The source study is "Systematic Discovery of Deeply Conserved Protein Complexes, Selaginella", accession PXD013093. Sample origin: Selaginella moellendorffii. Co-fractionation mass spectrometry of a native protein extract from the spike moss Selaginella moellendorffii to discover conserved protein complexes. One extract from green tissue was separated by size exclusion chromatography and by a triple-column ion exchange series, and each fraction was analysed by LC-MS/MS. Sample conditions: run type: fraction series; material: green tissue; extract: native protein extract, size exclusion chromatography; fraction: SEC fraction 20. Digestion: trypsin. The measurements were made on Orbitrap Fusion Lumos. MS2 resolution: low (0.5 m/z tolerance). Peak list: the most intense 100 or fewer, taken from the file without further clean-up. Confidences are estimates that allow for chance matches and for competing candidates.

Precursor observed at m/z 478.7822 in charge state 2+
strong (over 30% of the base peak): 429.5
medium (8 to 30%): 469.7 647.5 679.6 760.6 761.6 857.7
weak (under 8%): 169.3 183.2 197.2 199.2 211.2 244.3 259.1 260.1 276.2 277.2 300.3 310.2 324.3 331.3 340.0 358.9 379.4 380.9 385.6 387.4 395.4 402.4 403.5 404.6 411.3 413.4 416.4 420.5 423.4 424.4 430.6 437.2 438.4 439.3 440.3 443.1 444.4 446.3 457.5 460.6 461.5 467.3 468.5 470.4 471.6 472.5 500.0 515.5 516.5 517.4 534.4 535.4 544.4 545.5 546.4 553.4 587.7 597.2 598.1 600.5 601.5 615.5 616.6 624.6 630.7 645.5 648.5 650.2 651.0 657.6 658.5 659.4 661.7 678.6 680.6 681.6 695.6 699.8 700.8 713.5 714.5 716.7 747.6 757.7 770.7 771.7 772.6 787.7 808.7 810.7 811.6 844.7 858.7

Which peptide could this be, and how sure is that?
VPILNWSK (99%)

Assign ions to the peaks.
b2	197.2
y6 2+	380.9
y7 2+	429.5
p-H2O 2+	469.7
y4	534.4
y4 iso1	535.4
y5	647.5
y5 iso1	648.5
y6	760.6
y6 iso1	761.6
y7	857.7
y7 iso1	858.7

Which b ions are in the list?
b2.

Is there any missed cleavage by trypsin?
There are none.

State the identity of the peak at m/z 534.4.
At m/z 534.4: y4, corresponding to the last 4 residues (NWSK), charge 1+.